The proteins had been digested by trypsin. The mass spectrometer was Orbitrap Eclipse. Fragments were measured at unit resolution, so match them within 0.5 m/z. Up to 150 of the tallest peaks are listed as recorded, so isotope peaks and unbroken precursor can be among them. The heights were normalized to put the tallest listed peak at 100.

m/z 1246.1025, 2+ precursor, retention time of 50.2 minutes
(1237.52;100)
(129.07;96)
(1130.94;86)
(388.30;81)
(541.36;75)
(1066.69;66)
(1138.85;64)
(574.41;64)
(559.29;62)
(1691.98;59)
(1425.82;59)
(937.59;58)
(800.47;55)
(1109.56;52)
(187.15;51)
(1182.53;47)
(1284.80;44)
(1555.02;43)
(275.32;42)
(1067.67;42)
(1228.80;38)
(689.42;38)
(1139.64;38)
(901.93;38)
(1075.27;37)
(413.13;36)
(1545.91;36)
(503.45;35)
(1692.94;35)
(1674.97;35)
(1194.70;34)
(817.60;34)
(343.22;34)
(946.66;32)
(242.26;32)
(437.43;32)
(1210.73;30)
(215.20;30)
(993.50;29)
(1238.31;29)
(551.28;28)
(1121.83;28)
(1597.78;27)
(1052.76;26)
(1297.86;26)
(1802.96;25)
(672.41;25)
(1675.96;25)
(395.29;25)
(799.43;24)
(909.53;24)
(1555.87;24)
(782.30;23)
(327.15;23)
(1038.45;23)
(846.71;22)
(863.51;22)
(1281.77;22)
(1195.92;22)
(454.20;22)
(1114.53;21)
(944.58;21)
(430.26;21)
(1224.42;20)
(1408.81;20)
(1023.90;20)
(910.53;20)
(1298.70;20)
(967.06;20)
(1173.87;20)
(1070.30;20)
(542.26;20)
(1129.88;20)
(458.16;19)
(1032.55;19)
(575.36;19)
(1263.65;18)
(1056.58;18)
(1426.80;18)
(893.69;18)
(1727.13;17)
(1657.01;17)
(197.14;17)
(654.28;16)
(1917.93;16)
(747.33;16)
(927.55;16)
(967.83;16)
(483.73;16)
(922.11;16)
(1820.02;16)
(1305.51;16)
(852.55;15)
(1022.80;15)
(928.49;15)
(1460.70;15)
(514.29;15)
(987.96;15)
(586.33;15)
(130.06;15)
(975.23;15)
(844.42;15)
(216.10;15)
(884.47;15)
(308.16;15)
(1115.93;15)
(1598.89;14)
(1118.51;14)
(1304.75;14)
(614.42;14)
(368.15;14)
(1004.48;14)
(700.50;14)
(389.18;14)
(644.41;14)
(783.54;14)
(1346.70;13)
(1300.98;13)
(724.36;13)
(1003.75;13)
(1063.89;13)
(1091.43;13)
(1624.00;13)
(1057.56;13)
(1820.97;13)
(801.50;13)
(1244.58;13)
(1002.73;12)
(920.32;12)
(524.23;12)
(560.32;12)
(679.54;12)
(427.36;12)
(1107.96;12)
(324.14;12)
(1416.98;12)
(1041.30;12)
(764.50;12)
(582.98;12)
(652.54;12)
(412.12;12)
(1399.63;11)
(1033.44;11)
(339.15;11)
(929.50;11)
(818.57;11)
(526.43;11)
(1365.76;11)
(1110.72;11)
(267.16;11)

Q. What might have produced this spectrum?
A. TIQSEIQHEQSTYEQDADLKK
Confidence: 99%

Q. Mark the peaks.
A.
275.32 y2
388.30 y3
503.45 y4
574.41 y5
689.42 y6
817.60 y7
946.66 y8
1109.56 y9
1210.73 y10
1297.86 y11
1425.82 y12
1555.02 y13
1691.98 y14
846.71 y14++
1820.02 y15
967.06 y16++
1075.27 y18++
215.20 b2
343.22 b3
430.26 b4
559.29 b5
672.41 b6
800.47 b7
937.59 b8
1066.69 b9
1194.70 b10
1281.77 b11
1545.91 b13
1674.97 b14
1802.96 b15
1917.93 b16
129.07 y1-H2O
197.14 b2-H2O
541.36 b5-H2O
654.28 b6-H2O
1263.65 b11-H2O
1365.76 b12-NH3
187.15 a2
644.41 a6
909.53 a8
1237.52 parent-H2O++
389.18 y3 M+1
560.32 b5 M+1
575.36 y5 M+1
801.50 b7 M+1
818.57 y7 M+1
1067.67 b9 M+1
1110.72 y9 M+1
1298.70 y11 M+1
1426.80 y12 M+1
1555.87 y13 M+1
1675.96 b14 M+1
1692.94 y14 M+1
1820.97 y15 M+1

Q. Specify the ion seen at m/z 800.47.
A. It is b7 at m/z 800.47: the first 7 residues (TIQSEIQ), charge 1+.